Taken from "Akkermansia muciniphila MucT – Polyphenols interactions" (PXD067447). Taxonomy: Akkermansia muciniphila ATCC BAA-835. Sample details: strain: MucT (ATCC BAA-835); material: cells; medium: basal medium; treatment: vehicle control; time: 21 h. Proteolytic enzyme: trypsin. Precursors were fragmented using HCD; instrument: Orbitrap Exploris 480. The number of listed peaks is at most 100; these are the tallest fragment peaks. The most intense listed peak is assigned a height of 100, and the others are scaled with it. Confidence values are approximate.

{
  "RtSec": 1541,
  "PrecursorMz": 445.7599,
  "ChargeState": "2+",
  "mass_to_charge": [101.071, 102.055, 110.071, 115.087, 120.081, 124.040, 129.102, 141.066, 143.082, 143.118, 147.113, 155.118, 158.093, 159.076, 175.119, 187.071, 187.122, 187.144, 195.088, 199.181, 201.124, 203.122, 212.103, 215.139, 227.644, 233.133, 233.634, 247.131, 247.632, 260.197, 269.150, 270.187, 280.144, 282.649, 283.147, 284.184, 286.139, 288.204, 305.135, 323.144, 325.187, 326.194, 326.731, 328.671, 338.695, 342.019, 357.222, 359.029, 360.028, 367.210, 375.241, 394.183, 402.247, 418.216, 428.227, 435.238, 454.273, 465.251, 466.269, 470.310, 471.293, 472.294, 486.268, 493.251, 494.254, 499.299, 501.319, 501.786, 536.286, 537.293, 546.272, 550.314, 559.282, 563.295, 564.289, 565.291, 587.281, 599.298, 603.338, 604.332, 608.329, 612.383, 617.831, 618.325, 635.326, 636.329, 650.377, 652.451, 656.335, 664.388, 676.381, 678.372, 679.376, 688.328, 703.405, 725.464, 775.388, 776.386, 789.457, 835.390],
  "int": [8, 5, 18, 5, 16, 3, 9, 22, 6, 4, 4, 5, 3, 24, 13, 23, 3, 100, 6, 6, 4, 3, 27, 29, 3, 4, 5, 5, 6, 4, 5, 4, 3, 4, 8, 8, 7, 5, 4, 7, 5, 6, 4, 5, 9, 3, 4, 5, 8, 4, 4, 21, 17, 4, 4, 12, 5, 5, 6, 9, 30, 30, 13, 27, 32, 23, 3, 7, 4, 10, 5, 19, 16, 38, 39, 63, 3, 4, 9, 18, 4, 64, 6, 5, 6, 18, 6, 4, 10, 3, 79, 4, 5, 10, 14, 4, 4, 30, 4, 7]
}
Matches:
1) TLLQM[Oxidation]LR (very high)
Modified residues: oxidation on M5; Theoretical neutral mass: 889.5055 Da; Intensity explained: 32%; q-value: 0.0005; Protein match: Beta-hexosaminidase Amuc_2136 (Amuc_2136, B2UPR7); Organism: Akkermansia muciniphila; Precursor neutral mass: 889.505 Da; Residues whose order the peaks leave open: none
Peak identities: 187.144 (a2), 676.381 (y5), 612.383 (y5-CH4SO), 563.295 (y4), 215.139 (b2), 499.299 (y4-CH4SO), 175.119 (y1), 435.238 (y3), 338.695 (y5++), 101.071 (imm Q), 288.204 (y2), 546.272 (y4-NH3), 418.216 (y3-NH3), 789.457 (y6), 725.464 (y6-CH4SO), 158.093 (y1-NH3)